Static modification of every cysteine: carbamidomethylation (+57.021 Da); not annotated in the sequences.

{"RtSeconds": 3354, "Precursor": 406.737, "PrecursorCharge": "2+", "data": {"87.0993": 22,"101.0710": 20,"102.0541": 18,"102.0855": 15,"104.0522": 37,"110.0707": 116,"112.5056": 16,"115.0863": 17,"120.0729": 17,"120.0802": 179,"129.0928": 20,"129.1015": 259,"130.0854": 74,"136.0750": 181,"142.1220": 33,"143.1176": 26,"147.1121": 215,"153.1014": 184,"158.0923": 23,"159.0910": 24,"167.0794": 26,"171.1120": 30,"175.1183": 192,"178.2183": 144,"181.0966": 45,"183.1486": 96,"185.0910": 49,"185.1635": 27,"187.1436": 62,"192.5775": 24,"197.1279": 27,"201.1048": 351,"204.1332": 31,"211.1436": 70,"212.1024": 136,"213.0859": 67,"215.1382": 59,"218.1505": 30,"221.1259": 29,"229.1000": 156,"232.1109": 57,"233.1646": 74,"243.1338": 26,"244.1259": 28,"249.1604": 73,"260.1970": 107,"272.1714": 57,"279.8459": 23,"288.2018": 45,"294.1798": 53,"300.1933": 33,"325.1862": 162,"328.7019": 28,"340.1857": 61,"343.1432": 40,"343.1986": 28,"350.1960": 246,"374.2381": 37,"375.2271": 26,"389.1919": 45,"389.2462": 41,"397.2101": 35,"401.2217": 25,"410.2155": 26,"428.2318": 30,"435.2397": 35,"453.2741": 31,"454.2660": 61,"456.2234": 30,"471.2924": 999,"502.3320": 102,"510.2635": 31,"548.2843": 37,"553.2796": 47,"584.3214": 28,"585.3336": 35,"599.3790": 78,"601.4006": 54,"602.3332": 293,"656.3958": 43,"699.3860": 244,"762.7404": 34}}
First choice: LPMPNLK - near certain
Chemical formula: C37H65N9O9S
Monoisotopic mass: 811.4626 Da
Bond coverage: 6 of 6
Fragment assignments: M immonium (104.0522), y1-H2O (129.1015), y1-NH3 (130.0854), y1 (147.1121), a2 (183.1486), b2 (211.1436), y2 (260.1970), internal PNL (325.1862), internal MPN (343.1432), y6++ (350.1960), y3 (374.2381), y4-NH3 (454.2660), internal MPNL (456.2234), y4 (471.2924), b5 (553.2796), y5 (602.3332), y6 (699.3860)

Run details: This sample is of Homo sapiens origin. Sample details: material: retinal pigment epithelium, organelle-enriched fraction; clinical group: early AMD (Minnesota Grading System stage 2). Digest: trypsin. The instrument was Orbitrap Fusion Lumos.